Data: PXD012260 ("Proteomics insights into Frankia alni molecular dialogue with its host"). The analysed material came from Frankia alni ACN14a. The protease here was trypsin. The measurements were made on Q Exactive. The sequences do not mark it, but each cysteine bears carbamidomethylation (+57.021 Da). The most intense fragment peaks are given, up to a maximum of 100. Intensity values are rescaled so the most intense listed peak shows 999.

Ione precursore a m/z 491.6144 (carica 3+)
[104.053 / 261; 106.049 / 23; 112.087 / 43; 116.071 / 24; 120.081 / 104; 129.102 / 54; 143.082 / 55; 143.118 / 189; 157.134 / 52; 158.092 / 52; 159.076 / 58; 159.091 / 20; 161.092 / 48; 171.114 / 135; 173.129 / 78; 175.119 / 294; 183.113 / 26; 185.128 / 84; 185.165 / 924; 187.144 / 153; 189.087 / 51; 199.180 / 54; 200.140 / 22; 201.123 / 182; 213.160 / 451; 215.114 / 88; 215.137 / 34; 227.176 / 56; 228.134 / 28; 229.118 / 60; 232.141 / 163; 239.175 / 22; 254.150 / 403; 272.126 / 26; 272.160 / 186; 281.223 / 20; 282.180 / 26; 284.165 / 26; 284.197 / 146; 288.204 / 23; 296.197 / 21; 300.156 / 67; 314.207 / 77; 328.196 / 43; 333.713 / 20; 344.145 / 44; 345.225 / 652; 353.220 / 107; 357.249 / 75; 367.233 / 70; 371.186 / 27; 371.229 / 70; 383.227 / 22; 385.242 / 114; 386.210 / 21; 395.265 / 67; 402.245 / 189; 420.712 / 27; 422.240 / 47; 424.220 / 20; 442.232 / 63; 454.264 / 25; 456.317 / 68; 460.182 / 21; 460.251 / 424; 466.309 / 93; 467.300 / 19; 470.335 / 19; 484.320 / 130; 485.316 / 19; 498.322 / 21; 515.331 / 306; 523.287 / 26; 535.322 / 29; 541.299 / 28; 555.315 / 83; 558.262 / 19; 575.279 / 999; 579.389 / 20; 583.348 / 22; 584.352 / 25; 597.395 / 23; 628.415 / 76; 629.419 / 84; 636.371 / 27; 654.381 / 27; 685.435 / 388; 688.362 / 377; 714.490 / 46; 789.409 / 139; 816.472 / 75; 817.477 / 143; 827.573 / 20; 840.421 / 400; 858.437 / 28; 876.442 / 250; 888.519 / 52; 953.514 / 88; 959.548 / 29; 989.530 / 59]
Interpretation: VLASLLSTLDDIGR
How sure: 99%
Mods: none; Chemical formula: C64H113N17O22; Calculated monoisotopic mass: 1471.8246 Da; Matched intensity: 66%; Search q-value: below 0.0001; Neutral mass: 1471.821 Da
Assignments: 112.087 imm. R-NH3, 143.118 int(IG-CO), 157.134 int(LA-CO), 158.092 y1-NH3, 159.076 int(AS), 161.092 int(ST-CO), 171.114 int(IG), 173.129 int(SL-CO), 175.119 y1, 183.113 int(SL-H2O), 185.128 int(LA), 185.165 a2, 187.144 int(TL-CO), 189.087 int(ST), 199.180 int(LL-CO), 201.123 int(SL), 213.160 b2, 215.114 y2-NH3, 215.137 int(TL), 227.176 int(LL), 229.118 int(LD), 232.141 y2, 254.150 int(LAS-H2O), 272.160 int(LAS), 284.197 b3, 296.197 int(SLL-H2O), 314.207 int(SLL), 328.196 y3-NH3, 344.145 int(LDD), 345.225 y3, 353.220 b4-H2O, 371.229 b4, 385.242 int(LASL), 460.251 y4, 575.279 y5, 579.389 b6-H2O, 597.395 b6, 688.362 y6, 789.409 y7, 858.437 y8-H2O, 876.442 y8, 989.530 y9
Probable co-eluting peptide: LVAVEAAMGLINLR, charge 3, m/z 490.62; its peaks: 288.204 y2, 402.245 y3, 515.331 y4, 583.348 b6, 628.415 y5, 654.381 b7, 685.435 y6, 816.472 y7